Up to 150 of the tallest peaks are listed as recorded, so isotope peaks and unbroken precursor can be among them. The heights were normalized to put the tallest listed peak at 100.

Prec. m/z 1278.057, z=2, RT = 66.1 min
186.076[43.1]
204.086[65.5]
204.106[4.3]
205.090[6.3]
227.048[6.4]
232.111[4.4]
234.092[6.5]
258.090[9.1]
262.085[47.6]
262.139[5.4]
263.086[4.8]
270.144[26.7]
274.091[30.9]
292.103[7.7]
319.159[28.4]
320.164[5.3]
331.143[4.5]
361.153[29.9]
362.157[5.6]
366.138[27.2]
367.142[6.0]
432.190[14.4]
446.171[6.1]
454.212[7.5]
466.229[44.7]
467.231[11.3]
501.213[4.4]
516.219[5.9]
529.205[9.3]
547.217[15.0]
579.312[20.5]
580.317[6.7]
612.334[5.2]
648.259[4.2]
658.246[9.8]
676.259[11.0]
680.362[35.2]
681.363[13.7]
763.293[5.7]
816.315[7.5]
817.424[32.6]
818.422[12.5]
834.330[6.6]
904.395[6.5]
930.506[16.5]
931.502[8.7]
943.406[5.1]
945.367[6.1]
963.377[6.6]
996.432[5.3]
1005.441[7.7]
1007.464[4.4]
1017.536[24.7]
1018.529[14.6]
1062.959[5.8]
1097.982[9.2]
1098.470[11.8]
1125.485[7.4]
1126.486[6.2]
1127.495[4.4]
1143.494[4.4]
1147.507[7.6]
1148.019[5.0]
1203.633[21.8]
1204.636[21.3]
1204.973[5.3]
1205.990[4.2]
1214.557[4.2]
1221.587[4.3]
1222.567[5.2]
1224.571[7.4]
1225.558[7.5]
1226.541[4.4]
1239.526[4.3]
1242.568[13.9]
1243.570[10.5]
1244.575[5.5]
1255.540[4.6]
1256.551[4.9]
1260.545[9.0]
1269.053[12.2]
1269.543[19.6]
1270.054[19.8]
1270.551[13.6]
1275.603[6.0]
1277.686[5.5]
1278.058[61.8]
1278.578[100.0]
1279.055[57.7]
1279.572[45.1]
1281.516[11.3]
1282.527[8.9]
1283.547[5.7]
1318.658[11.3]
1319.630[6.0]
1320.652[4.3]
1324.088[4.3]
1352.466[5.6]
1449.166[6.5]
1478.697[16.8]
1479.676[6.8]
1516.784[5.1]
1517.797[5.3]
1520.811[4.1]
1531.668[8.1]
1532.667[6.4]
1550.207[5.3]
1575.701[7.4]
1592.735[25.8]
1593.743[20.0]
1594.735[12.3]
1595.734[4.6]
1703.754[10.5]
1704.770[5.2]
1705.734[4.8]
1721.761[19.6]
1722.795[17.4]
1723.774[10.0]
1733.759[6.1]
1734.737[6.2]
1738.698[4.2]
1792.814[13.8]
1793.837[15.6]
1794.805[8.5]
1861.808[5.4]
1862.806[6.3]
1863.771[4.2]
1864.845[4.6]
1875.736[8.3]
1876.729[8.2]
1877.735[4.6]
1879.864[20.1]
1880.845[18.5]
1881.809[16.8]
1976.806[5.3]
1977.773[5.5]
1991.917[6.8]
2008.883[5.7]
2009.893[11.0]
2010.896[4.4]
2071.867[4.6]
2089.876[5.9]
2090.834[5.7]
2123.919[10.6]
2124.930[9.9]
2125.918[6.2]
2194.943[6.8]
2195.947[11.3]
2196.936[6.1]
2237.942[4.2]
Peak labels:
262.139,y2
319.159,y3
466.229,y4
579.312,y5
680.362,y6
817.424,y7
930.506,y8
1017.536,y9
1203.633,y10
1318.658,y11
1478.697,y12
1592.735,y13
1721.761,y14
1792.814,y15
1879.864,y16
2008.883,y17
2123.919,y18
2194.943,y19
1097.982,y19(2+)
262.085,b2
361.153,b3
432.190,b4
547.217,b5
676.259,b6
763.293,b7
834.330,b8
963.377,b9
1352.466,b12
1738.698,b15
1875.736,b16
1976.806,b17
2089.876,b18
1575.701,y13-NH3
1703.754,y14-H2O
996.432,y17-NH3(2+)
529.205,b5-H2O
658.246,b6-H2O
816.315,b8-H2O
945.367,b9-H2O
2071.867,b18-H2O
234.092,a2
1269.053,prec-H2O(2+)
1278.058,prec(2+)
331.143,internal C[+57.0215]VA
446.171,internal C[+57.0215]VAD
263.086,b2+i
320.164,y3+i
362.157,b3+i
467.231,y4+i
580.317,y5+i
681.363,y6+i
818.422,y7+i
931.502,y8+i
1204.636,y10+i
1593.743,y13+i
1594.735,y13+2i
1595.734,y13+3i
1704.770,y14-H2O+i
1876.729,b16+i
1877.735,b16+2i
2009.893,y17+i
2010.896,y17+2i
2124.930,y18+i
2125.918,y18+2i
2195.947,y19+i
2196.936,y19+2i
Top hit: TC[+57.0215]VADESAENC[+57.0215]DK[+58.0055]SLHTLFGDK
Match probability: 75%
Competing matches: none in contention
Measured neutral mass: 2554.099 Da

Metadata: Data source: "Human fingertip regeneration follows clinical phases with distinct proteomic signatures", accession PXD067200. The material is from Homo sapiens. The protease here was trypsin. Data were collected on Q Exactive HF.